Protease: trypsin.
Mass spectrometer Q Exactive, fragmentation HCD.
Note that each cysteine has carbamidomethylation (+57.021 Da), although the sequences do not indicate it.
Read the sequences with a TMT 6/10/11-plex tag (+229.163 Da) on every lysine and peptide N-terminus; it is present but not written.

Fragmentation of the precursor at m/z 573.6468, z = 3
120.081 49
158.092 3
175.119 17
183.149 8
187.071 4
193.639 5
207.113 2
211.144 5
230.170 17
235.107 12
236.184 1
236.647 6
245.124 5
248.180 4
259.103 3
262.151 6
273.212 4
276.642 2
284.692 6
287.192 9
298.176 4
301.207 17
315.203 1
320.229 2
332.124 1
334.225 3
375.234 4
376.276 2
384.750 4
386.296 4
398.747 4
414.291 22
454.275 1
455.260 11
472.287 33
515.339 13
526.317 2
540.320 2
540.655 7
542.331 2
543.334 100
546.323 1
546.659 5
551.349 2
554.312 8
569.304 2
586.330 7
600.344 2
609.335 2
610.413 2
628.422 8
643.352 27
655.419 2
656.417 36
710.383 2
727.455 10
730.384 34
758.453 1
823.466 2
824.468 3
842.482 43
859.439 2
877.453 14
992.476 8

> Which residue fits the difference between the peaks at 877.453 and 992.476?
The residue mass of aspartate (D) is 115.027, which matches the gap of 115.023.

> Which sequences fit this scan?
ALEIADFSGNPLSR
Probability: 99%

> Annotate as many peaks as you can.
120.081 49 Imm-F
158.092 3 y1-NH3
175.119 17 y1
183.149 8 int. PL-CO
187.071 4 int. AD
193.639 5 none
207.113 2 int. FS-CO
211.144 5 int. PL
230.170 17 tag ion
235.107 12 int. FS
236.184 1 none
236.647 6 y4 2+
245.124 5 y2-NH3
248.180 4 none
259.103 3 int. SGN
262.151 6 y2
273.212 4 a1
276.642 2 none
284.692 6 none
287.192 9 none
298.176 4 int. PLS
301.207 17 b1
315.203 1 none
320.229 2 none
332.124 1 none
334.225 3 none
375.234 4 y3
376.276 2 none
384.750 4 none
386.296 4 a2
398.747 4 none
414.291 22 b2
454.275 1 y4-H2O
455.260 11 y4-NH3
472.287 33 y4
515.339 13 a3
526.317 2 none
540.320 2 none
540.655 7 none
542.331 2 none
543.334 100 b3
546.323 1 none
546.659 5 none
551.349 2 none
554.312 8 none
569.304 2 y5-NH3
586.330 7 y5
600.344 2 none
609.335 2 none
610.413 2 none
628.422 8 a4
643.352 27 y6
655.419 2 none
656.417 36 b4
710.383 2 none
727.455 10 b5
730.384 34 y7
758.453 1 none
823.466 2 none
824.468 3 b6-H2O
842.482 43 b6
859.439 2 y8-H2O
877.453 14 y8
992.476 8 y9

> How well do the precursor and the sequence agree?
The error is -0.9 ppm relative to the theoretical m/z of 573.6473.

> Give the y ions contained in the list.
y1, y2, y3, y4, y5, y6, y7, y8 and y9.

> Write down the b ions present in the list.
b1, b2, b3, b4, b5 and b6.

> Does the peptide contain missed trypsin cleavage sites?
Zero missed sites.